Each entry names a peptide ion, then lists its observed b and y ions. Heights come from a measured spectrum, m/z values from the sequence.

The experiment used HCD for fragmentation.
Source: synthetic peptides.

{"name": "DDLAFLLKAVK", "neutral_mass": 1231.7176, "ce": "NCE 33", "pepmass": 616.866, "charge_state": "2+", "Mz": [147.113, 231.061, 246.181, 317.218, 344.145, 409.779, 415.182, 445.313, 501.839, 558.397, 562.251, 671.481, 675.335, 788.419, 818.550, 889.587, 987.551], "h": [98, 55, 14, 24, 100, 18, 42, 35, 30, 41, 15, 52, 16, 14, 100, 77, 16], "assignment": ["y1", "b2", "y2", "y3", "b3", "y7²⁺", "b4", "y4", "y9²⁺", "y5", "b5", "y6", "b6", "b7", "y7", "y8", "b9"]}

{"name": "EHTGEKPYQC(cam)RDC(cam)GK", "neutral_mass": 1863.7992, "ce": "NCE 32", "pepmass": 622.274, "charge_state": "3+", "Mz": [147.113, 267.109, 364.165, 592.253, 656.300, 720.822, 749.332, 795.324, 799.856, 1183.498], "h": [4, 71, 20, 22, 24, 7, 38, 10, 100, 26], "assignment": ["y1", "b2", "y3", "y9²⁺", "y10²⁺", "y11²⁺", "y12²⁺", "y6", "y13²⁺", "y9"]}

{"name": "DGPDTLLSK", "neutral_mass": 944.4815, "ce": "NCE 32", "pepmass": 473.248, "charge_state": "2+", "Mz": [147.113, 173.056, 234.145, 270.108, 347.229, 385.135, 387.224, 415.735, 460.313, 486.183, 561.361, 599.267, 676.388, 712.351, 773.440, 830.462], "h": [13, 10, 42, 5, 20, 2, 100, 8, 13, 1, 29, 1, 50, 1, 19, 2], "assignment": ["y1", "b2", "y2", "b3", "y3", "b4", "y7²⁺", "y8²⁺", "y4", "b5", "y5", "b6", "y6", "b7", "y7", "y8"]}

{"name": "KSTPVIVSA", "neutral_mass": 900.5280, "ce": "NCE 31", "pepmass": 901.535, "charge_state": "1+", "Mz": [317.182, 513.303, 585.361, 626.387, 725.456, 812.488], "h": [27, 37, 75, 82, 100, 16], "assignment": ["b3", "b5", "y6", "b6", "b7", "b8"]}